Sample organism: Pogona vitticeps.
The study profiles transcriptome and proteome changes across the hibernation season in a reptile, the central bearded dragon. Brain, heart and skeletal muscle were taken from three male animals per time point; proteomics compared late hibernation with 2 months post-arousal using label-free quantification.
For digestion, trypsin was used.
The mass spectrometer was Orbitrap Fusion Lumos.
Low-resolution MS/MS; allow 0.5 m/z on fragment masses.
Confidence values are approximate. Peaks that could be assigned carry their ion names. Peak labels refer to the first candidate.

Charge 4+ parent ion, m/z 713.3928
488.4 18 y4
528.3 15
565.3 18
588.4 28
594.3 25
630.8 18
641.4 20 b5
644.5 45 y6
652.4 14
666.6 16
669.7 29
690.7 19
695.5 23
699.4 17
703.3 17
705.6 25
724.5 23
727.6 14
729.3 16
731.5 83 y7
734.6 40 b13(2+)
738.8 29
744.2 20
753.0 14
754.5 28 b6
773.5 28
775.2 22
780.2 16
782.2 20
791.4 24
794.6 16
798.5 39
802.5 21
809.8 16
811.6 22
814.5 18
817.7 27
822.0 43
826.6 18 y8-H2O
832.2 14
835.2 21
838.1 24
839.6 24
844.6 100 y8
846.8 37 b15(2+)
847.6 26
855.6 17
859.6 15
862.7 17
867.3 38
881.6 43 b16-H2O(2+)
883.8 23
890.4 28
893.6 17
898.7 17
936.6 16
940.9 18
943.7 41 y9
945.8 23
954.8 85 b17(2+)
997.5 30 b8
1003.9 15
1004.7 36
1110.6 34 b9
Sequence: IREQNLQDIKTAGPQSQVLSGVVVDR, probability 0.99
Error: +2.2 ppm; Observed mass: 2849.542 Da